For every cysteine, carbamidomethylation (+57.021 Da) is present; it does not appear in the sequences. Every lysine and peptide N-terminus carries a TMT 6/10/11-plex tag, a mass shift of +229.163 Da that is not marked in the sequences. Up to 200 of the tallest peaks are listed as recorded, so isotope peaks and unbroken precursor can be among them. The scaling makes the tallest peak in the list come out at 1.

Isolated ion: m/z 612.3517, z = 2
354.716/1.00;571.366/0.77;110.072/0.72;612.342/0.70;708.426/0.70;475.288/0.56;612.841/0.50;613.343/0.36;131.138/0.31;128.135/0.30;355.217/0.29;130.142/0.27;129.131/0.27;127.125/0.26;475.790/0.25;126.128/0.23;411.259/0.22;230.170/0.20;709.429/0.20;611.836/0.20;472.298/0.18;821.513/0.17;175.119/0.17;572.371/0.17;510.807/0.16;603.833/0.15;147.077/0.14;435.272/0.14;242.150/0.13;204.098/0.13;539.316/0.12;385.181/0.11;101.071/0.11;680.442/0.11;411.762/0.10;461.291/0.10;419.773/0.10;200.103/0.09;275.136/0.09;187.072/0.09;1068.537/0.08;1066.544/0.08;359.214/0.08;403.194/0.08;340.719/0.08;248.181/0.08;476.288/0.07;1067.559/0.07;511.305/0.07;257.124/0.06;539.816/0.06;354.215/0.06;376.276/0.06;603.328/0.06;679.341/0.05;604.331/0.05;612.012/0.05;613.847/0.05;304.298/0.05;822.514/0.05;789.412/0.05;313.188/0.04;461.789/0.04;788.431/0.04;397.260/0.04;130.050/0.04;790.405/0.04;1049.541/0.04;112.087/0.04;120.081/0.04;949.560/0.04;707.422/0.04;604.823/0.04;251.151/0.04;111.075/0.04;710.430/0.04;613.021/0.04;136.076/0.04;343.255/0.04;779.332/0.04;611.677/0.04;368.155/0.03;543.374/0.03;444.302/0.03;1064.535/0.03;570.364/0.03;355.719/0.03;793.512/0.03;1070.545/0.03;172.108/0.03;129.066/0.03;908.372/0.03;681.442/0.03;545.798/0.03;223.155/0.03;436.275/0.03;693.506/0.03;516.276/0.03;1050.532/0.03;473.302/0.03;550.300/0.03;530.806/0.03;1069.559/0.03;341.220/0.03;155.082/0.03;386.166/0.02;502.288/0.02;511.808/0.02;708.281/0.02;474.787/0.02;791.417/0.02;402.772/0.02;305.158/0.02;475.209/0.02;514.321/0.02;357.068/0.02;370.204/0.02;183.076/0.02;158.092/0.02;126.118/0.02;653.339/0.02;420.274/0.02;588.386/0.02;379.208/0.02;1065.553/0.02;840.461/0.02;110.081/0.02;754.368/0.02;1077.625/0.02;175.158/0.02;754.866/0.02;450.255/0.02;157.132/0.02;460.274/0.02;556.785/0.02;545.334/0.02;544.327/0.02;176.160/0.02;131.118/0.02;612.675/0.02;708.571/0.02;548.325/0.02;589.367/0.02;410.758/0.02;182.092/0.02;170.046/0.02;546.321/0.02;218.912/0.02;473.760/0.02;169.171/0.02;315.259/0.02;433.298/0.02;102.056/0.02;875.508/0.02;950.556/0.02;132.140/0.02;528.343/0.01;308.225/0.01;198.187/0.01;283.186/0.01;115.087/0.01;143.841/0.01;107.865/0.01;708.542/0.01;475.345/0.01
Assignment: EIVHIQAGQ
Reliability: 0.50
Not ruled out: EIVHLQAGQ [0.50]
Leucine and isoleucine cannot be told apart here.
Fragment ions, taking the likeliest candidate:
147.077: y1+
204.098: y2+
275.136: y3+
403.194: y4+
516.276: y5+
653.339: y6+
359.214: b1+
472.298: b2+
571.366: b3+
708.426: b4+
354.716: b4++
821.513: b5+
411.259: b5++
949.560: b6+
475.288: b6++
510.807: b7++
1077.625: b8+
539.316: b8++
129.066: y1-H2O+
187.072: y2-NH3+
257.124: y3-H2O+
385.181: y4-H2O+
386.166: y4-NH3+
502.288: b7-NH3++
530.806: b8-NH3++
444.302: a2+
543.374: a3+
793.512: a5+
603.833: prec-NH3++
172.108: internal QA-CO
200.103: internal QA
223.155: internal HI-CO
242.150: internal IQ
251.151: internal HI
313.188: internal IQA
379.208: internal HIQ
101.071: immonium Q
102.056: immonium E
110.072: immonium H
230.170: cleaved tag
126.118: reporter ion
126.128: reporter ion
127.125: reporter ion
128.135: reporter ion
129.131: reporter ion
130.142: reporter ion
131.138: reporter ion
111.075: immonium H isotope
132.140: reporter ion isotope
355.217: b4++ isotope
355.719: b4++ 2nd isotope
411.762: b5++ isotope
473.302: b2+ isotope
475.790: b6++ isotope
476.288: b6++ 2nd isotope
511.305: b7++ isotope
511.808: b7++ 2nd isotope
539.816: b8++ isotope
572.371: b3+ isotope
604.331: prec-NH3++ isotope
709.429: b4+ isotope
710.430: b4+ 2nd isotope
822.514: b5+ isotope
950.556: b6+ isotope

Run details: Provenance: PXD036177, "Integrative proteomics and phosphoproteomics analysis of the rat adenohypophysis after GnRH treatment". Source species: Rattus norvegicus. Recorded for this sample: material: adenohypophysis; multiplexed conditions: negative control and GnRH (gonadorelin) treated. Enzymatic digestion was performed using trypsin. Instrument: Q Exactive HF, HCD.